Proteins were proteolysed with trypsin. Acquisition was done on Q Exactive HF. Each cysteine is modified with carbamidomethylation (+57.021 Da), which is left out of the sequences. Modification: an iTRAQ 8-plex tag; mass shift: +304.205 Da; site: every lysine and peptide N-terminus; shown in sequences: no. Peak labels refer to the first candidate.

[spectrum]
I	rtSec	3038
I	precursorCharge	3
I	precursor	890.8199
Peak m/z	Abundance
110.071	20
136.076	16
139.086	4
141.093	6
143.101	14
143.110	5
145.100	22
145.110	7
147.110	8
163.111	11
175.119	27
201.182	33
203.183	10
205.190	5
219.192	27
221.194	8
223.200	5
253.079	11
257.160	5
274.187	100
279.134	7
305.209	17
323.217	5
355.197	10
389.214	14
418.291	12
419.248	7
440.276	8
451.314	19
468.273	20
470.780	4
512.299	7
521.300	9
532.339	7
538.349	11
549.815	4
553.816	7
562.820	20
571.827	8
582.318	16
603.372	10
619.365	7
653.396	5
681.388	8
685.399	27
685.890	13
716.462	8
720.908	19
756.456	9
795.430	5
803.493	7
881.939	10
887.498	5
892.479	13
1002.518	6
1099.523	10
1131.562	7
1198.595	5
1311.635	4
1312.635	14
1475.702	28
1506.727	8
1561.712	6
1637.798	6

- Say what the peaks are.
  110.071 immonium H | 419.248 b1 | 451.314 y1 | 470.780 b6(2+) | 512.299 b7-18(2+) | 521.300 b7(2+) | 532.339 b2 | 538.349 y2 | 562.820 b8-18(2+) | 571.827 b8(2+) | 603.372 b3 | 619.365 b9-18(2+) | 685.399 b10(2+) | 716.462 b4 | 720.908 b11(2+) | 756.456 y4 | 803.493 b5 | 887.498 y5 | 892.479 b14(2+) | 1002.518 y6 | 1131.562 y7

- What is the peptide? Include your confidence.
  NIAISHTTLNAVEDMAFSK - 0.99

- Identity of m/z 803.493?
  Ion: b5. m/z: 803.493. Corresponds to the first 5 residues (NIAIS), charge 1+.

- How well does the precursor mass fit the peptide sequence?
  theoretical_mz=890.8175; error=+2.6 ppm.

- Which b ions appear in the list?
  b1, b2, b3, b4, b5, b6, b7, b8, b10, b11 and b14.